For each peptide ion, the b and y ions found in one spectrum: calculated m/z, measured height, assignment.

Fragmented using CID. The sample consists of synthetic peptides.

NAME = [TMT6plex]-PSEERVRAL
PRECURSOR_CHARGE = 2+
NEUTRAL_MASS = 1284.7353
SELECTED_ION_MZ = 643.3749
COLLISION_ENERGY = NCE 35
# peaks
307.708 1 y(5)(2+)
359.240 6 y(3)
372.230 2 y(6)(2+)
414.255 8 b(2)
414.724 3 b(5)(2+)
458.309 10 y(4)
464.258 2 b(6)(2+)
480.267 1 y(8)(2+)
542.309 100 b(7)(2+)
543.298 60 b(3)
577.828 60 b(8)(2+)
614.410 56 y(5)
672.340 49 b(4)
743.452 34 y(6)
828.441 9 b(5)
872.495 2 y(7)
927.510 4 b(6)
959.527 1 y(8)

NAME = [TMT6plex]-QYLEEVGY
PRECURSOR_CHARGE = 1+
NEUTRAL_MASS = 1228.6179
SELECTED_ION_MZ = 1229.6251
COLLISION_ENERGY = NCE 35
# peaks
358.229 3 b(1)
521.292 11 b(2)
634.376 16 b(3)
763.419 32 b(4)
892.461 100 b(5)
991.530 100 b(6)
1048.551 38 b(7)

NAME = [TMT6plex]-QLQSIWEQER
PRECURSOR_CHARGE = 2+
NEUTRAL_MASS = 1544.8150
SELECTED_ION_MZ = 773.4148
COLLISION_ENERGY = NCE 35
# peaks
304.162 5 y(2)
358.229 62 b(1)
432.220 37 y(3)
471.313 36 b(2)
561.263 12 y(4)
599.371 54 b(3)
686.403 53 b(4)
747.342 51 y(5)
799.488 72 b(5)
860.426 20 y(6)
947.458 61 y(7)
985.567 48 b(6)
1075.517 62 y(8)
1114.609 89 b(7)
1188.601 100 y(9)
1242.668 18 b(8)
1371.711 53 b(9)

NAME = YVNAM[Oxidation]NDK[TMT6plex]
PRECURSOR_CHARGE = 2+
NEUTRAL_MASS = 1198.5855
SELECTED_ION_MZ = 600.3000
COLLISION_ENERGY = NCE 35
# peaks
263.139 7 b(2)
376.276 25 y(1)
377.182 36 b(3)
412.213 6 y(5)(2+)
448.219 9 b(4)
469.234 100 y(6)(2+)
491.303 22 y(2)
605.346 3 y(3)
709.297 6 b(6)
752.381 33 y(4)
823.418 23 y(5)
824.324 11 b(7)
937.461 17 y(6)

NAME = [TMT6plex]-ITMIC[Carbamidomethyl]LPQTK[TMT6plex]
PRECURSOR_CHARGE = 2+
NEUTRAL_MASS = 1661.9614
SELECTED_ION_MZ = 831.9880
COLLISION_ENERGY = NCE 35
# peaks
343.254 15 b(1)
376.276 12 y(1)
444.302 14 b(2)
477.323 11 y(2)
575.342 30 b(3)
605.382 3 y(3)
660.865 6 y(9)(2+)
688.427 29 b(4)
702.435 100 y(4)
815.519 18 y(5)
848.457 35 b(5)
961.541 45 b(6)
975.549 39 y(6)
1088.634 18 y(7)
1186.653 5 b(8)
1219.674 10 y(8)
1287.700 3 b(9)
1320.722 28 y(9)

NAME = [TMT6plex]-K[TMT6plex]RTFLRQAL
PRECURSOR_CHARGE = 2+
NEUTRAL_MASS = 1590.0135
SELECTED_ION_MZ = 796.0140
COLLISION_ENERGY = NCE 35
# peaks
487.299 5 y(4)
496.326 2 b(4)(2+)
552.868 5 b(5)(2+)
587.428 7 b(1)
600.383 7 y(5)
630.919 34 b(6)(2+)
694.948 27 b(7)(2+)
730.467 100 b(8)(2+)
743.529 9 b(2)
747.451 16 y(6)
848.499 14 y(7)
1004.600 2 y(8)
1104.729 5 b(5)

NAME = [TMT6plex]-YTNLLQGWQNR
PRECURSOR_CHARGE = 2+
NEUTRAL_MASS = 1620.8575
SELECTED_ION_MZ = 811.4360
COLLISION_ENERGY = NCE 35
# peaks
289.162 5 y(2)
330.664 2 y(5)(2+)
393.234 43 b(1)
394.694 5 y(6)(2+)
417.220 12 y(3)
451.236 2 y(7)(2+)
494.281 25 b(2)
507.778 2 y(8)(2+)
564.799 8 y(9)(2+)
603.300 25 y(4)
608.324 55 b(3)
615.323 2 y(10)(2+)
660.321 60 y(5)
721.408 100 b(4)
788.380 88 y(6)
834.492 85 b(5)
901.464 67 y(7)
962.551 75 b(6)
1014.548 38 y(8)
1019.572 52 b(7)
1128.591 38 y(9)
1205.652 25 b(8)
1229.639 90 y(10)
1333.710 10 b(9)
1447.753 22 b(10)